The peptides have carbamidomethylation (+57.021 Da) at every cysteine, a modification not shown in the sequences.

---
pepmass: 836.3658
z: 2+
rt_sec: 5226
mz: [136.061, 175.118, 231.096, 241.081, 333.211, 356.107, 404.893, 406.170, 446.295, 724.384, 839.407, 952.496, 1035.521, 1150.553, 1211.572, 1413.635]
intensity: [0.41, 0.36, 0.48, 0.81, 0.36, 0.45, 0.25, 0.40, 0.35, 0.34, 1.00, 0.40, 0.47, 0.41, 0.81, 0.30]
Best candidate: EEDSGSDLDYDLSVK (99%)
PTMs: none | Theoretical neutral mass: 1670.7159 Da | Precursor mass error: +0.7 ppm | Share of listed intensity explained: 70% | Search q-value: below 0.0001 | Protein: Shroom family member 2 (SHROOM2, F7HNU4)
Peak annotations: 333.21 [y3] | 446.30 [y4] | 724.38 [y6] | 839.41 [y7] | 952.50 [y8] | 1211.57 [y11] | 1413.64 [y13] | 241.08 [b2-H2O] | 356.11 [b3-H2O] | 231.10 [a2]

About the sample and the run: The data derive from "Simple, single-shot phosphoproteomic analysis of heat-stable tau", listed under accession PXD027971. The study's record names Macaca mulatta and Rattus norvegicus. The sample: material: dorsolateral prefrontal cortex; time: 7 years of age; age group: young; extract: heat-stable fraction, total lysate (unenriched). The proteins were cleaved with trypsin. What were the spectra measured on? Q Exactive.